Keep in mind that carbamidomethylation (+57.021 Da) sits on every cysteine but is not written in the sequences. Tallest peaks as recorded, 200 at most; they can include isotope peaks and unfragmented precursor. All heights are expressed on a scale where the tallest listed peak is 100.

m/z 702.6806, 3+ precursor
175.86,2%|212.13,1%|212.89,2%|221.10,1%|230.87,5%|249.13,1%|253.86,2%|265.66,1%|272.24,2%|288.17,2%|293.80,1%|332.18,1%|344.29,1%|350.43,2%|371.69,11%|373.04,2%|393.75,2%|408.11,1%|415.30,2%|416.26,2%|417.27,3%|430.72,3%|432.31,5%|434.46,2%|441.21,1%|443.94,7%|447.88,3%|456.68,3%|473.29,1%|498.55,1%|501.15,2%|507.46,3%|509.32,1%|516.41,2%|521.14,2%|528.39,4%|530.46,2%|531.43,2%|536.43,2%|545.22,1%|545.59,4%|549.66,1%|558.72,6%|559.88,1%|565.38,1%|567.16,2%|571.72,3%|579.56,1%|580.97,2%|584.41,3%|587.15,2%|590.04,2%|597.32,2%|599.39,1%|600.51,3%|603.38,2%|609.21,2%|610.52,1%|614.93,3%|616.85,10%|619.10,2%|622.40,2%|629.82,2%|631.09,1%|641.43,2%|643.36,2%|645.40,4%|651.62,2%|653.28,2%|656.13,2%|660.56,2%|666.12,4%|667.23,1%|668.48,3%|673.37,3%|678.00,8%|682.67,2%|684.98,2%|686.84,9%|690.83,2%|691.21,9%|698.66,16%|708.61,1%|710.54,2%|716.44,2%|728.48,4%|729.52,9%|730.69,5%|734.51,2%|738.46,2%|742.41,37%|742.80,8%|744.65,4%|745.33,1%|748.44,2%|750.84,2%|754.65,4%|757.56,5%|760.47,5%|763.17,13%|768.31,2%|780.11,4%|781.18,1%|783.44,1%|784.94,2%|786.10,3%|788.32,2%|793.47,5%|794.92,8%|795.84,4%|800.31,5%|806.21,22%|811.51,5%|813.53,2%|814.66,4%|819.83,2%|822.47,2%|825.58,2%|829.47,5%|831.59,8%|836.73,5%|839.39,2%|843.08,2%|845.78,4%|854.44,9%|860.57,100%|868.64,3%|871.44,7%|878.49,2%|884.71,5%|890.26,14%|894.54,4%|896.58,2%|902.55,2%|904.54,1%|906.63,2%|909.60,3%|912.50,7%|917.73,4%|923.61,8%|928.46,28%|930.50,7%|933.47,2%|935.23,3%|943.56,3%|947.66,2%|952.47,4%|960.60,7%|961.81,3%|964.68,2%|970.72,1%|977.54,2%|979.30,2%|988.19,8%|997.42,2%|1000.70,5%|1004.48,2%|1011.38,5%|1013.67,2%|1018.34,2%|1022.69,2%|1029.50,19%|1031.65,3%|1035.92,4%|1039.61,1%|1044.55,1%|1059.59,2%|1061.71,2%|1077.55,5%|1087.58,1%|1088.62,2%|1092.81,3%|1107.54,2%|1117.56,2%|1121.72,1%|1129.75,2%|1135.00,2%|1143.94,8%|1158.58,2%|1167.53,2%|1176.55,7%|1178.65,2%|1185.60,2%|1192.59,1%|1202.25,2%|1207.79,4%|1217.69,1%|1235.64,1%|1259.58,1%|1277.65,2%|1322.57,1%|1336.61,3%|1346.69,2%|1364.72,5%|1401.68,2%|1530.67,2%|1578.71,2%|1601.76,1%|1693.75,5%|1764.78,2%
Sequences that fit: {"GPSKASSITTFTGEPNVCPR": "99%"}
Formula: C89H144N26O31S; Monoisotopic mass: 2105.0212 Da; Matched intensity: 22%; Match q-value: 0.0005; Source protein: Cysteine-rich protein 2 (LOC110089733, A0A6J0V8W7); Location: 108-127; Species: Pogona vitticeps; Observed mass: 2105.020 Da
Identified fragments:
mz,ion
272.24,y2
432.31,y3
645.40,y5
742.41,y6
371.69,y6 2+
871.44,y7
928.46,y8
1029.50,y9
1176.55,y10
528.39,b6
728.48,b8
829.47,b9
930.50,b10
1077.55,b11
1364.72,b14
854.44,y7-NH3
912.50,b10-H2O
1346.69,b14-H2O
678.00,y19-H2O 3+ or y19-NH3 3+

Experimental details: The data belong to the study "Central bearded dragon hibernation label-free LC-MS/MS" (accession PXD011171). Sample species: Pogona vitticeps. Digest: trypsin. Measured on Orbitrap Fusion Lumos. Fragment m/z values are accurate only to about 0.5.